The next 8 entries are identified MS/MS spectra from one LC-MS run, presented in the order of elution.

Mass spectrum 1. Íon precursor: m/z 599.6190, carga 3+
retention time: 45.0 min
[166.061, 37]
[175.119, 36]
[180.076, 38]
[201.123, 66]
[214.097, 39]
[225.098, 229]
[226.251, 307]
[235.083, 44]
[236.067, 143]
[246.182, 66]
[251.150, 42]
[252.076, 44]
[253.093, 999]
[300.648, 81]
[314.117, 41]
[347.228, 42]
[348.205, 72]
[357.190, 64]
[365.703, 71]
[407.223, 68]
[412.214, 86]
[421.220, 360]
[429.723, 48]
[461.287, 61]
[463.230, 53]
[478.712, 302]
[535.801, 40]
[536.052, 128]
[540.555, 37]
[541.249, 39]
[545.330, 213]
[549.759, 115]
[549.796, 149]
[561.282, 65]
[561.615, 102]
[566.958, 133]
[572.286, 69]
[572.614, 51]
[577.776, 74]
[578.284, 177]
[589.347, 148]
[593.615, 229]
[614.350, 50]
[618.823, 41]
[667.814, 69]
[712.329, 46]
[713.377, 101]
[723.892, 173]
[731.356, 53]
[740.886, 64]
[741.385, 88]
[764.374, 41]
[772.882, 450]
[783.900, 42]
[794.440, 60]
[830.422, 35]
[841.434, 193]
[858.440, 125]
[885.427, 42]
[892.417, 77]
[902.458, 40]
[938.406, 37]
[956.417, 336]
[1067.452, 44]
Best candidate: DHPLHLQPM(+15.99)S(+79.97)PTTVK
Match confidence: very high, 99%
Matched peaks: 201.123 (int(TV)), 225.098 (a2), 235.083 (b2-H2O), 246.182 (y2), 251.150 (int(LH)), 253.093 (b2), 300.648 (b5²⁺), 347.228 (y3), 348.205 (int(HPL)), 357.190 (b6²⁺), 412.214 (b7-H2O²⁺), 421.220 (b7²⁺), 429.723 (y8-H3PO4²⁺), 461.287 (int(PLHL)), 463.230 (b4), 478.712 (y8²⁺), 545.330 (y5), 566.958 (parent-H3PO4³⁺), 577.776 (b10-H3PO4²⁺), 578.284 (parent-CH4SO³⁺), 589.347 (int(PLHLQ)), 593.615 (parent-H2O³⁺), 614.350 (y6-H3PO4), 618.823 (y11-H3PO4²⁺), 667.814 (y11²⁺), 712.329 (y6), 713.377 (b6), 723.892 (y13-H3PO4²⁺), 740.886 (y13-CH4SO²⁺), 741.385 (y13-CH4SO²⁺+i), 764.374 (y13-NH3²⁺), 772.882 (y13²⁺), 841.434 (b7), 858.440 (y8-H3PO4), 892.417 (y8-CH4SO), 938.406 (y8-H2O), 956.417 (y8), 1067.452 (y9-NH3)

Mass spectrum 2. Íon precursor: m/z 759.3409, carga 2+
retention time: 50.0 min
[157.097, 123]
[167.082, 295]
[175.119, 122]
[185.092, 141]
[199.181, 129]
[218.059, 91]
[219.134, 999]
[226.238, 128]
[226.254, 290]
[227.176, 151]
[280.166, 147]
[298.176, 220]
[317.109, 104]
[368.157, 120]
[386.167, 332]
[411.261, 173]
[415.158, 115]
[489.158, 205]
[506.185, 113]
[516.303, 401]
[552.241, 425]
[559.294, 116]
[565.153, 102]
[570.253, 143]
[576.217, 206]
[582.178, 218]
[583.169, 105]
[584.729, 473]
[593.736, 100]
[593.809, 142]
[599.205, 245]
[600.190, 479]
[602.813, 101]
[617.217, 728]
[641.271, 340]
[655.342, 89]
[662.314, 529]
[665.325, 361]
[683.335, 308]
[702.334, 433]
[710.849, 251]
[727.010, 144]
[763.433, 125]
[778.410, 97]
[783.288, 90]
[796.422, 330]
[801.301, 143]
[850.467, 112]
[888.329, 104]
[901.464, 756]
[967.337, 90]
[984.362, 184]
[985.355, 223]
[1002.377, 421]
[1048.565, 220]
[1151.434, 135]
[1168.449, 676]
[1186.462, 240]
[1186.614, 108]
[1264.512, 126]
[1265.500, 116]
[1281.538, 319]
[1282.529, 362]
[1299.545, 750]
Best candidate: DSNN(+0.98)GQPSSNPSLIS
Match confidence: high, 95%
Matched peaks: 157.097 (int(PS-CO)), 167.082 (int(PS-H2O)), 185.092 (int(PS)), 199.181 (int(LI-CO)), 219.134 (y2), 227.176 (int(LI)), 280.166 (int(PSL-H2O)), 298.176 (int(PSL)), 317.109 (b3), 386.167 (int(PSSN)), 411.261 (int(PSLI)), 415.158 (int(NN(+0.98)GQ)), 489.158 (b5), 516.303 (y5), 570.253 (int(PSSNPS)), 599.205 (b6-H2O), 600.190 (b6-NH3), 617.217 (b6), 783.288 (b8-H2O), 801.301 (b8), 888.329 (b9), 901.464 (y9), 984.362 (b10-H2O), 985.355 (b10-NH3), 1002.377 (b10), 1168.449 (b12-H2O), 1186.462 (b12), 1281.538 (b13-H2O), 1282.529 (b13-NH3), 1299.545 (b13)

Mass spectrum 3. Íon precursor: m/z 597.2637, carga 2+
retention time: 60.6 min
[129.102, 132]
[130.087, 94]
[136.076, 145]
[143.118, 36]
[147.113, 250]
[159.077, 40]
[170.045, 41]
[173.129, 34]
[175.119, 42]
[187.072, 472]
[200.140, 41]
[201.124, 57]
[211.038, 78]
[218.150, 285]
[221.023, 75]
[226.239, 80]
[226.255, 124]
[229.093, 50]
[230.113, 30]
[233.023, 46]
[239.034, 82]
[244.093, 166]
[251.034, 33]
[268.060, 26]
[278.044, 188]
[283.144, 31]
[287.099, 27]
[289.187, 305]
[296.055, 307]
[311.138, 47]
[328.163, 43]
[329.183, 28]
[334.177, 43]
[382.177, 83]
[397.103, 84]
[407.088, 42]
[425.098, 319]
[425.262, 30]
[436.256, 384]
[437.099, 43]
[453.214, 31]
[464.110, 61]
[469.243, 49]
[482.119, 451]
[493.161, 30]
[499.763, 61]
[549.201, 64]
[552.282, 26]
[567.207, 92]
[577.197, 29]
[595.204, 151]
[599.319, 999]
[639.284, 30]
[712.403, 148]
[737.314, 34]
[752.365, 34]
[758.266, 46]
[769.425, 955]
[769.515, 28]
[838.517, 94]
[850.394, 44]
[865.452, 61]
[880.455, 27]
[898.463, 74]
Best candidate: C(+47.98)SGEGIYFAAK
Match confidence: high, 85%
Matched peaks: 129.102 (y1-H2O), 130.087 (y1-NH3), 136.076 (immonium Y), 147.113 (y1), 159.077 (int(GE-CO)), 187.072 (int(GE)), 200.140 (y2-H2O), 201.124 (y2-NH3), 211.038 (a2), 218.150 (y2), 221.023 (b2-H2O), 239.034 (b2), 244.093 (int(GEG)), 268.060 (a3), 278.044 (b3-H2O), 283.144 (int(YF-CO)), 289.187 (y3), 296.055 (b3), 311.138 (int(YF)), 334.177 (int(GIY)), 382.177 (int(YFA)), 397.103 (a4), 407.088 (b4-H2O), 425.098 (b4), 436.256 (y4), 453.214 (int(YFAA)), 464.110 (b5-H2O), 469.243 (y9-H2O²⁺), 482.119 (b5), 567.207 (a6), 577.197 (b6-H2O), 595.204 (b6), 599.319 (y5), 712.403 (y6), 758.266 (b7), 769.425 (y7), 880.455 (y8-H2O), 898.463 (y8)

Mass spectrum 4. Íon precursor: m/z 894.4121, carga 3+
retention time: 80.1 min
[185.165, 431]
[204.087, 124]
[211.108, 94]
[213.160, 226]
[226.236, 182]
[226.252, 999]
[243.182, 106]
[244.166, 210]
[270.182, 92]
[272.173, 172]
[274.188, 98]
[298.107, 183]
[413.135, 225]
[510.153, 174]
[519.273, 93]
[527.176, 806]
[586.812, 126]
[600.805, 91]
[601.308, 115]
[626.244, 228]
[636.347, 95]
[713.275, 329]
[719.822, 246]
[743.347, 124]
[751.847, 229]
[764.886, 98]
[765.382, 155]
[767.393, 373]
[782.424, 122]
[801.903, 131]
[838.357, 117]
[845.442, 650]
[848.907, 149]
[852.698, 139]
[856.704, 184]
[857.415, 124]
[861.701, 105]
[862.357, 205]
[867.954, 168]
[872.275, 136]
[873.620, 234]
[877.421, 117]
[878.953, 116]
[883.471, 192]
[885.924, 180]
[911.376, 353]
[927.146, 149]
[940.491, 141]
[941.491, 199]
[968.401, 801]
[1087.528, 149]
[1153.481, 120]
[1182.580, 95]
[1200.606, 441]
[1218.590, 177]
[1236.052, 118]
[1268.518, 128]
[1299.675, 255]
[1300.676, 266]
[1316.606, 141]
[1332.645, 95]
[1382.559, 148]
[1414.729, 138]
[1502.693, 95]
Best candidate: IVGVEHFTGPYVNDGQGPTSVNDC(+47.98)K
Match confidence: high, 90%
Matched peaks: 185.165 (a2), 213.160 (b2), 270.182 (b3), 298.107 (y2), 413.135 (y3), 510.153 (y4-NH3), 519.273 (b10²⁺), 527.176 (y4), 600.805 (b11²⁺), 601.308 (b11²⁺+i), 626.244 (y5), 713.275 (y6), 764.886 (b14²⁺), 765.382 (b14²⁺+i), 782.424 (b7), 848.907 (b16-NH3²⁺), 857.415 (b16²⁺), 862.357 (y16-H2O²⁺), 877.421 (b17-NH3²⁺), 883.471 (b8), 885.924 (b17²⁺), 911.376 (y8), 940.491 (b9), 968.401 (y9), 1153.481 (y11), 1182.580 (b11-H2O), 1200.606 (b11), 1268.518 (y12), 1299.675 (b12), 1300.676 (b12+i), 1382.559 (y13)

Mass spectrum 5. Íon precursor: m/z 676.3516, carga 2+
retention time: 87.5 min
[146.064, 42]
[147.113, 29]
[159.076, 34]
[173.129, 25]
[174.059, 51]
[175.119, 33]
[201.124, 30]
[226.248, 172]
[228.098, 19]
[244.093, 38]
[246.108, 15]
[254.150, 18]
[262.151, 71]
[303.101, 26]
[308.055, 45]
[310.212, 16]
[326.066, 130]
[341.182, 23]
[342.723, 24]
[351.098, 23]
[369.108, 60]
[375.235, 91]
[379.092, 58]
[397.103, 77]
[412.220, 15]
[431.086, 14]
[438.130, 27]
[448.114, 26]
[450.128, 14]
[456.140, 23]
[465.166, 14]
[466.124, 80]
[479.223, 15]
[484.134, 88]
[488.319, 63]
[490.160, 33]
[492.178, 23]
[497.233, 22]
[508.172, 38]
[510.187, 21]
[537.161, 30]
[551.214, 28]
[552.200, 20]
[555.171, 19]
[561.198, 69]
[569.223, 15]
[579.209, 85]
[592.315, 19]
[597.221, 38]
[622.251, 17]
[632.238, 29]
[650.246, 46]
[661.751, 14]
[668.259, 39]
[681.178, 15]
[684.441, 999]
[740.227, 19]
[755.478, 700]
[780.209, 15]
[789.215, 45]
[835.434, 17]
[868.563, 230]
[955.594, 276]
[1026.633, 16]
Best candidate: SC(+47.98)SASLAPVILSR
Match confidence: high, 85%
Matched peaks: 159.076 (int(SA)), 173.129 (int(SL-CO)), 175.119 (y1), 201.124 (int(SL)), 228.098 (int(SAS-H2O)), 246.108 (int(SAS)), 262.151 (y2), 308.055 (b3-H2O), 310.212 (int(PVI)), 326.066 (b3), 342.723 (y6²⁺), 369.108 (a4), 375.235 (y3), 379.092 (b4-H2O), 397.103 (b4), 456.140 (a5), 466.124 (b5-H2O), 484.134 (b5), 488.319 (y4), 569.223 (a6), 579.209 (b6-H2O), 597.221 (b6), 650.246 (b7-H2O), 668.259 (b7), 684.441 (y6), 755.478 (y7), 868.563 (y8), 955.594 (y9), 1026.633 (y10)

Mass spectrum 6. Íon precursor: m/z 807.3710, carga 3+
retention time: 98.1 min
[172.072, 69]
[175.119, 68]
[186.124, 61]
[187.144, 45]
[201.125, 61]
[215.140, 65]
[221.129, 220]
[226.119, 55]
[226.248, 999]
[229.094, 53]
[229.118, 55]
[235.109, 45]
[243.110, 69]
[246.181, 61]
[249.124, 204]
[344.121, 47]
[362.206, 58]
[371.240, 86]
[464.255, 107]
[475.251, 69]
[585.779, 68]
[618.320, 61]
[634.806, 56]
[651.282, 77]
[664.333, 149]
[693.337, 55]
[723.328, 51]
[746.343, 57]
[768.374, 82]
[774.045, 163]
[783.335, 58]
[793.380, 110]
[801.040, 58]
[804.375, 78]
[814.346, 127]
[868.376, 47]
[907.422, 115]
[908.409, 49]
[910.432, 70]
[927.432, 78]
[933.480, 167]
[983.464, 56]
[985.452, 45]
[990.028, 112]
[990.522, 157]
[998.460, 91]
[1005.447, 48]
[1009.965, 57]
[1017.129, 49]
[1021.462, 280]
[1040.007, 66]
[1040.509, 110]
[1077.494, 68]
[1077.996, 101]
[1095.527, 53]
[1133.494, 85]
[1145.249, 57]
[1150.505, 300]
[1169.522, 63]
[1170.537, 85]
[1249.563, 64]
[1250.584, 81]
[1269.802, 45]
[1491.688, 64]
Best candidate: TFIEC(+57.02)YIAGNVENNEAESMVK as its M+2 isotope
Match confidence: very high, 99%
Matched peaks: 221.129 (a2), 243.110 (int(AGN)), 246.181 (y2), 249.124 (b2), 362.206 (b3), 464.255 (y4), 651.282 (b5), 664.333 (y6), 746.343 (y14²⁺), 793.380 (y7), 801.040 (parent-NH3³⁺), 814.346 (b6), 907.422 (y8), 927.432 (b7), 998.460 (b8), 1021.462 (y9), 1133.494 (y10-NH3), 1150.505 (y10), 1169.522 (b10), 1249.563 (y11), 1250.584 (b11-H2O), 1491.688 (y14)

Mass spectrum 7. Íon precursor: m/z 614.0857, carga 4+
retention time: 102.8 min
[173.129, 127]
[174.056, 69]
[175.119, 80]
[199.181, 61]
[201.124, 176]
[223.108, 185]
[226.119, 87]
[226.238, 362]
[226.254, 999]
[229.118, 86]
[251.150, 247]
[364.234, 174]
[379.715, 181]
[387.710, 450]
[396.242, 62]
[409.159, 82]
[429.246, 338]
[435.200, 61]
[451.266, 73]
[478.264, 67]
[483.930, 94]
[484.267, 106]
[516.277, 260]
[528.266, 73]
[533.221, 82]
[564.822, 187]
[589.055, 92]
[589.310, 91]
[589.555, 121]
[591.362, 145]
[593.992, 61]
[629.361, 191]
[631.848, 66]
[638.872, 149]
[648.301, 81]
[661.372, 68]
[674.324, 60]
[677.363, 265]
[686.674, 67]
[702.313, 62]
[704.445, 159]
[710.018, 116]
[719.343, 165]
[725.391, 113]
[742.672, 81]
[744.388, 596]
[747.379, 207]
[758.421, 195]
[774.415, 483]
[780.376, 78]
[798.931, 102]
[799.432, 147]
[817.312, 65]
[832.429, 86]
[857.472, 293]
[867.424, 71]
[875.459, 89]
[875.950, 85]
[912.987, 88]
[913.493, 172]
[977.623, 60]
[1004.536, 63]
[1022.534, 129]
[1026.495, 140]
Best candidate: IHLINLSDKPQW(+3.99)FLDISPQGK
Match confidence: high, 85%
Matched peaks: 251.150 (b2), 364.234 (b3), 396.242 (b7²⁺), 429.246 (y4), 483.930 (b12³⁺), 484.267 (b12³⁺+i), 516.277 (y5), 591.362 (b5), 629.361 (y6), 704.445 (b6), 725.391 (b12²⁺), 744.388 (y7), 774.415 (y13²⁺), 798.931 (b13²⁺), 799.432 (b13²⁺+i), 857.472 (y8), 912.987 (b15²⁺), 913.493 (b15²⁺+i), 1004.536 (y9)

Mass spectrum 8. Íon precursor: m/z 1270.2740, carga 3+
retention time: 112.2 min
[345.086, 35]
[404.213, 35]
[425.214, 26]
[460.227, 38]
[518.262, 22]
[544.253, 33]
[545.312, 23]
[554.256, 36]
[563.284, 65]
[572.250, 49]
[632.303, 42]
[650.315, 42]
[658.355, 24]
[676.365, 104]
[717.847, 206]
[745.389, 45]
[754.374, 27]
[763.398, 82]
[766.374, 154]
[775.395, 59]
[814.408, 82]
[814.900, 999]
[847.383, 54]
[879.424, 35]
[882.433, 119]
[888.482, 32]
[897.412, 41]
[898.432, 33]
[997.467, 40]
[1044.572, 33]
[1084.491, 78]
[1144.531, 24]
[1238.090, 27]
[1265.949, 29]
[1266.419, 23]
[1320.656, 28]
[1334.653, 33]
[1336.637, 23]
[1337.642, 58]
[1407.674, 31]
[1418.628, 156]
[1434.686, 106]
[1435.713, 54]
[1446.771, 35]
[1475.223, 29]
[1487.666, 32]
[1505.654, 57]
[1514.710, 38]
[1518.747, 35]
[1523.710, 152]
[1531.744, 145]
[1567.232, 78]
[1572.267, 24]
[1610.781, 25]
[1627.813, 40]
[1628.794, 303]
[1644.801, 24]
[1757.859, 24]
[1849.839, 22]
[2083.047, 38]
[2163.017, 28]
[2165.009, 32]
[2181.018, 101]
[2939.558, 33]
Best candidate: FSSQLIS(+79.97)PPSPLPLDYTQEPPPPGVSN(+0.98)GASLEYSR
Match confidence: high, 90%
Matched peaks: 425.214 (y3), 545.312 (int(PPPPGV)), 554.256 (y4), 563.284 (b5), 650.315 (y5-NH3), 658.355 (b6-H2O), 676.365 (b6), 717.847 (y14²⁺), 745.389 (b7-H3PO4), 754.374 (y6), 766.374 (y15²⁺), 814.900 (y16²⁺), 879.424 (y17²⁺), 882.433 (y8), 997.467 (y9), 1084.491 (y10), 1238.090 (y23²⁺), 1334.653 (b12), 1337.642 (y13), 1434.686 (y14), 1475.223 (y28-NH3²⁺), 1514.710 (y15-NH3), 1531.744 (y15), 1567.232 (y29²⁺), 1610.781 (y16-H2O), 1628.794 (y16), 2083.047 (b19-H3PO4), 2163.017 (b19-H2O), 2181.018 (b19)

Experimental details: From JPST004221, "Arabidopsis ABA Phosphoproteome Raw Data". Taxon: Arabidopsis thaliana. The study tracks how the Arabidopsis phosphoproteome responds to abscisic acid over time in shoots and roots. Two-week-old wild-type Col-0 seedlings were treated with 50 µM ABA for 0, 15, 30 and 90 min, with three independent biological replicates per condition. Sample details: strain: Col-0; genotype: wild type; material: shoot; treatment: abscisic acid (ABA); dose: 50 µM; time: 90 min; extract: phosphopeptide enrichment (HAMMOC). The protease used was trypsin. Fragmentation: HCD; instrument: Q Exactive.